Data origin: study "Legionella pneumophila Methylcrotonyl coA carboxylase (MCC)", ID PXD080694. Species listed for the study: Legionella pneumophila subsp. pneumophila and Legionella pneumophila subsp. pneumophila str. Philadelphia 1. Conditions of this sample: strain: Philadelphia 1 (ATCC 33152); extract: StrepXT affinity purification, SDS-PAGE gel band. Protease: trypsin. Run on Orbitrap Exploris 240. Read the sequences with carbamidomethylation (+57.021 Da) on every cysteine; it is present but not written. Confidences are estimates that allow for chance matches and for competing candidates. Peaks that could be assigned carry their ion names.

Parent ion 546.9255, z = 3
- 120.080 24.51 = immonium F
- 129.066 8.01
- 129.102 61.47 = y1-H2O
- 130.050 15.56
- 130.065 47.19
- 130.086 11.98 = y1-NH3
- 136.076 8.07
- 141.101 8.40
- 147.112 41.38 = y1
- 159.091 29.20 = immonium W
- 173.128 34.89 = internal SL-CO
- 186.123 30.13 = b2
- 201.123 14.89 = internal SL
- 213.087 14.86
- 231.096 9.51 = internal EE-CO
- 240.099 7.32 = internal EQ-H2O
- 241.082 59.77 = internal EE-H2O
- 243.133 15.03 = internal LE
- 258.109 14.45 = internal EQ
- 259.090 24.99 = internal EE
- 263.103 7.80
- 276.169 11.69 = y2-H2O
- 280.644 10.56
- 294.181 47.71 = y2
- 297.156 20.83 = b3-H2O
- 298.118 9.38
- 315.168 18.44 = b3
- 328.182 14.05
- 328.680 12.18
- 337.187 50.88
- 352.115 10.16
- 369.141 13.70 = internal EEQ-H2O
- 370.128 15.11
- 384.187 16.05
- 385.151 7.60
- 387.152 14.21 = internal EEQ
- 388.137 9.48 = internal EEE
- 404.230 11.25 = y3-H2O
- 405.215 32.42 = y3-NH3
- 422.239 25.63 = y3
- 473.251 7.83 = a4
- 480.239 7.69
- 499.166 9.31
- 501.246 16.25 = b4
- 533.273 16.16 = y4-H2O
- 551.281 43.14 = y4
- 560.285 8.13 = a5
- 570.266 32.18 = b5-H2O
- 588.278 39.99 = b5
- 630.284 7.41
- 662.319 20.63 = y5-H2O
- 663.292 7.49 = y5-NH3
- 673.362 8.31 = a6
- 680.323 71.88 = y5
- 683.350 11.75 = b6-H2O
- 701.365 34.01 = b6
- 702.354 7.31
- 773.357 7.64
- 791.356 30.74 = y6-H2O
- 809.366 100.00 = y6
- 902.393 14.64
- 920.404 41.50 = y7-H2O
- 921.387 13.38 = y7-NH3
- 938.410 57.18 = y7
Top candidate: GKEWSLEEEEQFK
Estimated probability: 99%
Molecular formula: C73H107N17O26
Mass error: -1.6 ppm
Explained intensity: 79%
From protein: Propionyl CoA carboxylase beta subunit (lpg1827, Q5ZUH1)
Protein positions: 466-478
Organism: Legionella pneumophila
Observed mass: 1637.755 Da
Order taken from the database: G1-K2